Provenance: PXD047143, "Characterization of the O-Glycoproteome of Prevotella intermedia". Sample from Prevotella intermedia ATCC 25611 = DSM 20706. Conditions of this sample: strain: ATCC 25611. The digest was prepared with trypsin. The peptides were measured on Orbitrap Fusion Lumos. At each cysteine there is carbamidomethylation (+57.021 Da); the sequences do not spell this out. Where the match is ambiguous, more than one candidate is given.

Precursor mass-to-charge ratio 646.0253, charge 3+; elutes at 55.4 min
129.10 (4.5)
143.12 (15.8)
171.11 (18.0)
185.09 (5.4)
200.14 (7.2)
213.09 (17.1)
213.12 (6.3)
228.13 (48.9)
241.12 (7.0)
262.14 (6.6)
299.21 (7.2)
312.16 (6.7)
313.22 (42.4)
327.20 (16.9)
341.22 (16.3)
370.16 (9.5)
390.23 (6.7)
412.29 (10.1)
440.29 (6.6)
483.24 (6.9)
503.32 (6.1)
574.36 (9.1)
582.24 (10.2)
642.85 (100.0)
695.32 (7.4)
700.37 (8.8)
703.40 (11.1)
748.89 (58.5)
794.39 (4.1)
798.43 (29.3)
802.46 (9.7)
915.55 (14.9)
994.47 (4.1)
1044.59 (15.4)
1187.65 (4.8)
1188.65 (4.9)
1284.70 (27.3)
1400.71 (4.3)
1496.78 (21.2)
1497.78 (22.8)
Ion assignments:
y_2 +DK: 262.14
y_3 +K: 390.23
y_4 +L: 503.32
y_5 +A: 574.36
y_6 +E: 703.40
y_7 +V: 802.46
y_8 +I: 915.55
y_9 +E: 1044.59
y_10 +E[+14.0157]: 1187.65
y_11 +P: 1284.70
y_11++: 642.85
y_12++ +D: 700.37
y_13 +P: 1496.78
y_13++: 748.89
y_14++ +V: 798.43
b_2 +LG: 171.11
b_3 +G: 228.13
b_4 +I: 341.22
b_5 +V: 440.29
y_1-H2O: 129.10
a_2: 143.12
a_3: 200.14
a_4: 313.22
a_5: 412.29
int. PD-CO: 185.09
int. PD: 213.09
int. PE[+14.0157]-CO: 213.12
int. PE[+14.0157]: 241.12
int. VPD: 312.16
int. GGIV: 327.20
int. PE[+14.0157]E: 370.16
int. PE[+14.0157]EI: 483.24
int. PDPE[+14.0157]E: 582.24
int. PDPE[+14.0157]EI: 695.32
y_10 iso1: 1188.65
y_13 iso1: 1497.78
Leading candidate: LGGIVPDPE[+14.0157]EIVEALKDK
Confidence: 85%
Mass error: -1.2 ppm
Order not fixed by the main ion series: L1-G2, D17-K18